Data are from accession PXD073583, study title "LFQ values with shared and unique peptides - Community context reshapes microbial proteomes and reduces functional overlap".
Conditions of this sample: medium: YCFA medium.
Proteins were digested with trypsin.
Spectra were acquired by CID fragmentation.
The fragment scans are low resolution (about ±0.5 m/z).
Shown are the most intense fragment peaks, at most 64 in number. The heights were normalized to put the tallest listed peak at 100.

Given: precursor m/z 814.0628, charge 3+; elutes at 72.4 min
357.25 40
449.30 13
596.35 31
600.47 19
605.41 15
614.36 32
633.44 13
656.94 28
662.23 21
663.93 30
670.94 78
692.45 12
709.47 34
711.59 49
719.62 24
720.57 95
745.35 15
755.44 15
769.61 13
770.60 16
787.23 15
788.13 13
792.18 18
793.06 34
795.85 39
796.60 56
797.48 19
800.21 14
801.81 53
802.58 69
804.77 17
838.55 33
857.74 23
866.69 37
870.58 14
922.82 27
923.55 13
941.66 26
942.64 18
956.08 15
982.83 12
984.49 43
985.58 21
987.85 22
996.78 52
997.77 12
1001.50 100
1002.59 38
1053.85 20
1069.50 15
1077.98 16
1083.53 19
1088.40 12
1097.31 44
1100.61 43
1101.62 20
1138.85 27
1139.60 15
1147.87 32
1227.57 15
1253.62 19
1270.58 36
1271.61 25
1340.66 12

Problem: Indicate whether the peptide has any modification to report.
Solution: Yes. To be listed: oxidation on M18.

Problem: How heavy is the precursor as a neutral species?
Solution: 2439.167 Da, calculated as (m/z − 1.00728) × 3.

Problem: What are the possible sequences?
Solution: TALPHYGTAEADIVYELM(+15.99)NSTK
Certainty: very strong, 99%
Competing matches: n/a

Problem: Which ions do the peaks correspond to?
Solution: 449.30 is y(4) | 596.35 is y(5) | 605.41 is b(12)-H2O²⁺ | 614.36 is b(12)²⁺ | 670.94 is b(13)²⁺ | 709.47 is y(6) | 711.59 is b(14)-H2O²⁺ | 720.57 is b(14)²⁺ | 793.06 is b(15)-H2O²⁺ | 801.81 is b(15)²⁺ | 838.55 is y(7) | 866.69 is b(16)²⁺ | 870.58 is y(16)-H2O²⁺ | 996.78 is b(18)²⁺ | 1001.50 is y(8) | 1002.59 is y(8) M+1 | 1053.85 is b(19)²⁺ | 1077.98 is y(19)²⁺ | 1083.53 is y(9)-NH3 | 1097.31 is b(20)²⁺ | 1100.61 is y(9) | 1101.62 is y(9) M+1 | 1147.87 is b(21)²⁺ | 1227.57 is b(12) | 1340.66 is b(13)

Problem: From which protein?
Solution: DUF3048 domain-containing protein (SAMN02745229_01244, A0A1M5X2G3, Butyrivibrio fibrisolvens), residues 102 to 123.

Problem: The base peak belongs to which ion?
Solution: You are looking at y(8) at m/z 1001.50, which corresponds to the last 8 residues (YELMNSTK), charge 1+.

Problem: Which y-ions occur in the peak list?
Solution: y4, y5, y6, y7, y8, y9 and y19.

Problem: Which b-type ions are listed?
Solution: b12, b13, b14, b15, b16, b18, b19, b20 and b21.